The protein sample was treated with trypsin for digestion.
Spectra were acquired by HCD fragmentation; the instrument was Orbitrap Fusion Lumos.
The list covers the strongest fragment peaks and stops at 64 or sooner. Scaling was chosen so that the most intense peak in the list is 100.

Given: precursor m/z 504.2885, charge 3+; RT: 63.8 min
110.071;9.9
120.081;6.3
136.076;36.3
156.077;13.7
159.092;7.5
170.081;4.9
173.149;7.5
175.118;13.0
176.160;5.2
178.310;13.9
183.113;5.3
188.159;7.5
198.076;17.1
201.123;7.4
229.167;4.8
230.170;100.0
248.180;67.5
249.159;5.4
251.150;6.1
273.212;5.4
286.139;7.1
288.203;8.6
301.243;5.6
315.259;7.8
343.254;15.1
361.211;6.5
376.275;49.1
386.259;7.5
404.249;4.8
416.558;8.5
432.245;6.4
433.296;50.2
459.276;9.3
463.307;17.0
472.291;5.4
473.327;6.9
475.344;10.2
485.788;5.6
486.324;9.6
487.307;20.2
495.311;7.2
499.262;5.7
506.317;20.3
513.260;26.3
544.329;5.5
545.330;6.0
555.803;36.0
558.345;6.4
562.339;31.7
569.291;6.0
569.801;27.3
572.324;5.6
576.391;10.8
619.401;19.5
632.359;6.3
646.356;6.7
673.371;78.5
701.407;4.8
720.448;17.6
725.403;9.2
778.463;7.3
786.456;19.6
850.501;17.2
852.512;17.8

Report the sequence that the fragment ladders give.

A precursor at m/z 504.2885 with charge 3+ means a neutral mass of 1509.844 Da.

We read the y series from the C-terminus, starting from water plus a proton (19.018):
y1 376.275: +357.257 = K(+229.16)
y2 433.296: +57.021 = G
y3 562.339: +129.043 = E
y4 725.403: +163.064 = Y
Difference between MH+ and the last y ion: 785.45 = a stretch of undetermined residues

The b series is read from the N-terminus and starts from a proton (1.007):
b2 459.276: +458.269 = a mass that would fit Q + T, after taking off the terminal +229.16
b3 558.345: +99.069 = V
b4 673.371: +115.026 = D
b5 786.456: +113.085 = L/I

Together the steps give <gap 458.269>VDLYEGK[+229.1629], with each open stretch written as its mass. Leu and Ile weigh the same, so both are written L.

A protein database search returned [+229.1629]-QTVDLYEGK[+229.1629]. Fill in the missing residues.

[+229.1629]-QT weighs 458.269, for the gap of 458.269.
Whole peptide: calculated 1509.844 Da, measured 1509.844.

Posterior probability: 99%
Fragment matches: 230.170 (whole tag); 673.371 (b4); 433.296 (y2); 376.275 (y1); 136.076 (Y immonium); 562.339 (y3); 786.456 (b5); 459.276 (b2); 725.403 (y4); 558.345 (b3); 544.329 (y3-H2O)